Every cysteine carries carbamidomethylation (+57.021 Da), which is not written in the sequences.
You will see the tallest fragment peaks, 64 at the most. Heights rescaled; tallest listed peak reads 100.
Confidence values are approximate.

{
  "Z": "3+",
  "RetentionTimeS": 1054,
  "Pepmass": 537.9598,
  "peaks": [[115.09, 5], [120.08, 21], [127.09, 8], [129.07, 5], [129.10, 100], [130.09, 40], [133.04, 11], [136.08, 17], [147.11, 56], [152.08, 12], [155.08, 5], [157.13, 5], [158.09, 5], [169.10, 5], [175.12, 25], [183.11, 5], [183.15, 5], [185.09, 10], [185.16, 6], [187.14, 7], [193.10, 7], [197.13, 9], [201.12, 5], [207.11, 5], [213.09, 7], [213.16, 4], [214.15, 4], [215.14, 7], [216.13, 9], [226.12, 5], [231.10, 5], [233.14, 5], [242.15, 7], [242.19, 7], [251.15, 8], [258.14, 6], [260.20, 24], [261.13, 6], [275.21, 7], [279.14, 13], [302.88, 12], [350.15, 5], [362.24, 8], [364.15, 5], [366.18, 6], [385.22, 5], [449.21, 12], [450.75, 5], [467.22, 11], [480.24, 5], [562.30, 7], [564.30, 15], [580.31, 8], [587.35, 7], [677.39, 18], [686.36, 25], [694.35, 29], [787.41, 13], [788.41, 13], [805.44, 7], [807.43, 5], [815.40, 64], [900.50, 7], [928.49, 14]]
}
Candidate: (ac)-HVSTLNIQLSDSKK
Certainty: 0.85
PTMs: acetylation on the N-terminus; Theoretical neutral mass: 1610.8628 Da; Backbone bonds with an ion: 11 of 13; From protein: Myosin-11 (Myh11, O08638); Residues: 1365-1378; Measured neutral mass: 1610.858 Da; Residues whose order the peaks leave open: H1-V2, S10-D11
Peak labels:
- 129.10: y1-H2O+
- 130.09: y1-NH3+
- 147.11: y1+
- 152.08: a1+
- 251.15: a2+
- 261.13: b2-H2O+
- 275.21: y2+
- 279.14: b2+
- 362.24: y3+
- 366.18: b3+
- 449.21: b4-H2O+
- 467.22: b4+
- 562.30: b5-H2O+
- 564.30: y5+
- 580.31: b5+
- 677.39: y6+
- 694.35: b6+
- 788.41: y7-NH3+
- 805.44: y7+
- 807.43: b7+

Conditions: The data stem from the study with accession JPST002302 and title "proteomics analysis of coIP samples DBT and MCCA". Sample source (organism): Mus musculus. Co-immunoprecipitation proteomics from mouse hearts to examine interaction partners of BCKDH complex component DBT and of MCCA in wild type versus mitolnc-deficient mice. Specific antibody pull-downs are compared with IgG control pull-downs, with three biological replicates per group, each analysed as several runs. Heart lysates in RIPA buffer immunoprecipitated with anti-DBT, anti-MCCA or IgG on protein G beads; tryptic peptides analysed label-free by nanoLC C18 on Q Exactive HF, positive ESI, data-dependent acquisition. Recorded for this sample: genotype: wild type; treatment: anti-MCCA antibody pull-down. Proteins were subjected to digestion with trypsin. Fragmented by HCD.